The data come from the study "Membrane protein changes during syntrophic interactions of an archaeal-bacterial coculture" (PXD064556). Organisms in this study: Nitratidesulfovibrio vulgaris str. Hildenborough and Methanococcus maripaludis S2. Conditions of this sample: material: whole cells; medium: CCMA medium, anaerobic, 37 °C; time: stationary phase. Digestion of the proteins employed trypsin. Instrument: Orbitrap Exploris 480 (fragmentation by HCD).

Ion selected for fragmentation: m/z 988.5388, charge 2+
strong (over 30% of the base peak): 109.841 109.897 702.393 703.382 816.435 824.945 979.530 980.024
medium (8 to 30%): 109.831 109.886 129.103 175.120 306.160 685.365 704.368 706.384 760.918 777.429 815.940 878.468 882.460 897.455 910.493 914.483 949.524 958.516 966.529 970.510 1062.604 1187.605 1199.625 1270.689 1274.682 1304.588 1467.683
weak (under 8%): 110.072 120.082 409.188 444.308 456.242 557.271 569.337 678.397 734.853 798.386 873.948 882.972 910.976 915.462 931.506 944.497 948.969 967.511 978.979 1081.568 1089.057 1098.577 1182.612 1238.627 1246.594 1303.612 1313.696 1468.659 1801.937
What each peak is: 110.072 imm H; 175.120 y1; 444.308 y3; 456.242 b4; 569.337 b5; 678.397 a6; 685.365 y5-NH3; 702.393 y5; 704.368 y12++; 706.384 b6; 760.918 y13++; 777.429 b7; 815.940 y14-H2O++; 816.435 y14-NH3++; 824.945 y14++; 873.948 y15-NH3++; 878.468 b8; 882.460 y15++; 897.455 y7-NH3; 914.483 y7; 931.506 b9-H2O; 949.524 b9; 979.530 precursor-H2O++; 980.024 precursor-NH3++; 1062.604 b10; 1081.568 y9-NH3; 1098.577 y9; 1182.612 y10-NH3; 1199.625 y10; 1270.689 y11; 1274.682 b12; 1801.937 b16
Best hit: VIDQLHATALPDEELRR, 0.99
Mods: none; Chemical formula: C85H142N26O28; Share of listed intensity explained: 62%; Organism: Nitratidesulfovibrio vulgaris; Precursor neutral mass: 1975.063 Da; Stretches of unproven order: V1-I2, P11-D12, L15-R16